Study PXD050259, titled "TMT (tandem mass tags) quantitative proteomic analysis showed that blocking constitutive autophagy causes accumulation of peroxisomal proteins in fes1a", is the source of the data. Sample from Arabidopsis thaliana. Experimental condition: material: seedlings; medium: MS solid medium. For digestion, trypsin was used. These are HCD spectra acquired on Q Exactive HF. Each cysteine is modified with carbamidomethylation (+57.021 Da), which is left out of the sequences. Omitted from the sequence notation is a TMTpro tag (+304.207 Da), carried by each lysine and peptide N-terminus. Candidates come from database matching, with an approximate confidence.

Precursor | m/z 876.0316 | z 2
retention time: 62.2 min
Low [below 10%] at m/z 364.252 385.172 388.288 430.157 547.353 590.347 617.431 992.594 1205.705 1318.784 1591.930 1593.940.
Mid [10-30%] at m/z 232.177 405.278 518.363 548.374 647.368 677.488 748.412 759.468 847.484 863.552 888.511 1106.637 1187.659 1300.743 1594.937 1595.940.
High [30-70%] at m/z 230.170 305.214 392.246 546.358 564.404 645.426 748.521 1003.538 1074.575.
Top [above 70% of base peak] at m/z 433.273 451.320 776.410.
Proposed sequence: QLVNEDAIIK
Probability: 0.99
Also possible: none in contention
Modifications: only the fixed ones | Calculated mass: 1750.0486 Da | Cleavages seen: 9 of 9 | Observed mass: 1750.049 Da | Order not shown by the fragments: none
Identified fragments:
  451.32 y1
  564.40 y2
  677.49 y3
  748.52 y4
  863.55 y5
  992.59 y6
  1106.64 y7
  1205.71 y8
  1318.78 y9
  433.27 b1
  546.36 b2
  645.43 b3
  759.47 b4
  888.51 b5
  1003.54 b6
  1074.58 b7
  1187.66 b8
  1300.74 b9
  405.28 a1
  518.36 a2
  617.43 a3
  430.16 internal-NEDA
  305.21 whole tag